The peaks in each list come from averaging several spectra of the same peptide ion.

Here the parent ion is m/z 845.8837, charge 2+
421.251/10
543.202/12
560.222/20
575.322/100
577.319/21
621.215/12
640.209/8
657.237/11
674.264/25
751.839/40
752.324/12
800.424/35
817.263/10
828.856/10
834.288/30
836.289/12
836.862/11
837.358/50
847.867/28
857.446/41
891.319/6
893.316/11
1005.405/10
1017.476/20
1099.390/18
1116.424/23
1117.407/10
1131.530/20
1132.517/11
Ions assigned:
y3 421.251
b5-NH3 543.202
b5 560.222
y5 575.322
b6-NH3 657.237
b6 674.264
y13 2+ 751.839
y7 800.424
b7-NH3 817.263
b7 834.288
precursor-H2O 2+ 836.862
precursor-NH3 2+ 837.358
y8 857.446
b8 891.319
y9 1017.476
b10-NH3 1099.390
b10 1116.424
y10 1131.530
y10 isotope 1132.517
Putative IDs:
* STENQNC(+57.02)GPQPGFVR, probability 0.99
Modifications: carbamidomethylation on C7; Chemical formula: C69H107N23O25S; Calculated mass: 1689.7529 Da; Backbone bonds with an ion: 7 of 14; Order not shown by the fragments: S1-T2, E3-Q5, P9-Q10, P11-G12, F13-R15

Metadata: Source species: Zea mays. Fragment ions were generated by CID.